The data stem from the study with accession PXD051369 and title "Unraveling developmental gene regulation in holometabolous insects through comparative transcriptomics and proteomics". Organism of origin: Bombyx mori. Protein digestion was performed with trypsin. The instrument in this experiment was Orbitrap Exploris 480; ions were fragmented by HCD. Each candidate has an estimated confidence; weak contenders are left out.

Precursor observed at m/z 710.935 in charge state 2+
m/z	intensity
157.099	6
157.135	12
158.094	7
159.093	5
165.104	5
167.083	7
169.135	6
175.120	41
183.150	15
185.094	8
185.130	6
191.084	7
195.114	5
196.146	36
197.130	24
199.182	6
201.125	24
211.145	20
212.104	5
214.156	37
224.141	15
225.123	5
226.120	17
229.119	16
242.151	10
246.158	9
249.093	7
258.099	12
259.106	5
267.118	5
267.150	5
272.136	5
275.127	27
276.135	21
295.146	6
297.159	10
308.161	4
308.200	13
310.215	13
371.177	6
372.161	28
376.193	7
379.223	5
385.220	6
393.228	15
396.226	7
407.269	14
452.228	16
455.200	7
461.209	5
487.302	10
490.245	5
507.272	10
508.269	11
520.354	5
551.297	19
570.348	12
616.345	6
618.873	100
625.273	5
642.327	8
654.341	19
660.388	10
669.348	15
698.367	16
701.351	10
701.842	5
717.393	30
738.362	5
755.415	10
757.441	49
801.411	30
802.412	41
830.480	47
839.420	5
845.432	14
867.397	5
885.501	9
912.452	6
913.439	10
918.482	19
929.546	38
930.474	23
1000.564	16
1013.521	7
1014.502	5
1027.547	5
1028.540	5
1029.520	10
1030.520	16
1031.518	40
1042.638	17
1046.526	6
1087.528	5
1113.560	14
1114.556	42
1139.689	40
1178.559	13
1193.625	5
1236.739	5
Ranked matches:
- LAPPLVITEAQIR | 99%
Elemental formula: C65H113N17O18
Calculated monoisotopic mass: 1419.8449 Da
Intensity explained: 29%
Bond coverage: 9 of 12
Source protein: Ornithine aminotransferase (101738901, A0A8R2ASW3)
Fragment assignments: 618.873 = y11++ | 830.480 = y7 | 175.120 = y1 | 1139.689 = y10 | 929.546 = y8 | 717.393 = y6 | 1042.638 = y9 | 407.269 = internal PPLV | 310.215 = internal PLV | 308.200 = internal PPL | 570.348 = y10++ | 157.135 = a2 | 487.302 = y4 | 158.094 = y1-NH3 | 185.130 = b2 | 616.345 = y5 | 520.354 = internal PPLVI | 1236.739 = y11
Likely also present: QIM(+15.99)TQFFNFAR, 2+, precursor 709.85. Ions: 242.151 = b2 | 246.158 = y2 | 393.228 = y3 | 507.272 = y4 | 654.341 = y5 | 801.411 = y6 | 1030.520 = y8